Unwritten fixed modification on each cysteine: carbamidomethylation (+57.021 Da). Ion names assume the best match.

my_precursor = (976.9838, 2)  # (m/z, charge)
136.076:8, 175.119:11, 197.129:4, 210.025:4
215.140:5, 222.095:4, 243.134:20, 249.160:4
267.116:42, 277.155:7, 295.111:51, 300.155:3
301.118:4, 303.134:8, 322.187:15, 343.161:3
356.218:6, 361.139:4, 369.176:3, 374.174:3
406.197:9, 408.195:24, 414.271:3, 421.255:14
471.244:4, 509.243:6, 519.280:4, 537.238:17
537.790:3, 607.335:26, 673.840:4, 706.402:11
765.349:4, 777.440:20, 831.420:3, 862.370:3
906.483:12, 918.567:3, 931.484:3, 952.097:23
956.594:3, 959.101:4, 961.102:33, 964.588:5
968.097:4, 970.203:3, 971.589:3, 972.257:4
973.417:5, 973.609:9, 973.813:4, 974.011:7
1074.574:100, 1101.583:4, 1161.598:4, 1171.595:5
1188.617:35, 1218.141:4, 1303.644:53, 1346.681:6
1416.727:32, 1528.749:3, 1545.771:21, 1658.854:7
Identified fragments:
Imm-Y: 136.076
y1: 175.119
internal-LE-CO: 215.140
internal-LE: 243.134
internal-YL-CO: 249.160
a2: 267.116
internal-YL: 277.155
b2: 295.111
internal-EAV: 300.155
y2: 322.187
internal-LDN: 343.161
internal-LEL: 356.218
internal-PAEA: 369.176
internal-YLE: 406.197
b3: 408.195
y3: 421.255
internal-LELD: 471.244
a4: 509.243
internal-YLEL: 519.280
b4: 537.238
y9 2+: 537.790
y4: 607.335
y5: 706.402
b6: 765.349
y6: 777.440
b7-NH3: 862.370
y7: 906.483
y9: 1074.574
y10-NH3: 1171.595
y10: 1188.617
y11: 1303.644
y12: 1416.727
y13-NH3: 1528.749
y13: 1545.771
y14: 1658.854
Sequences that fit:
1. MYLELDNPAEAVWVFR 99%
Modifications: none | Formula: C91H133N21O25S | Mass error: +1.4 ppm | Share of listed intensity explained: 77% | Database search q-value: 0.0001 | Species: Synechocystis sp. | Order not shown by the fragments: M1-Y2, P8-A9

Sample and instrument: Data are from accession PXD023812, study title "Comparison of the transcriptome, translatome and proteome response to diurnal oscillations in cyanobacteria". Organism of origin: Synechocystis sp. PCC 6803 substr. GT-I. Recorded for this sample: strain: PCC 6803 substrain GT-I; material: cells; medium: BG-11; setting: turbidostat photobioreactor, artificial day-night light regime, 7% CO2. Digest: trypsin. These are HCD spectra acquired on Q Exactive HF.